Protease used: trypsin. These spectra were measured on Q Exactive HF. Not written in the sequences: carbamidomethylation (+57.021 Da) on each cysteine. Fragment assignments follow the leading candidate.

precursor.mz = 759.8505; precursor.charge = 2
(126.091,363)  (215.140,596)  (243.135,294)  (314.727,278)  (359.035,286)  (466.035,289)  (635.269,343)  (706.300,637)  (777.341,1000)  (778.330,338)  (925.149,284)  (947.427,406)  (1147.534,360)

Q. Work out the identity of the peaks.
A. 126.091 is imm K(ac)-NH3, 215.140 is a2+, 243.135 is b2+, 635.269 is y5+, 706.300 is y6+, 777.341 is y7+, 947.427 is y8+, 1147.534 is y10+

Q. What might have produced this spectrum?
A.
* LEEAEK(ac)AADESER (prob. 99%)

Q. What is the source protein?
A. Tropomyosin beta chain (TPM2, P07951), residues 113 to 125 (other genes whose proteins hold it: 3).

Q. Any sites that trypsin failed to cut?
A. Missed cleavages: none.

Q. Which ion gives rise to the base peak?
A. For m/z 777.341, the assignment is y7+: the last 7 residues (AADESER), charge 1+.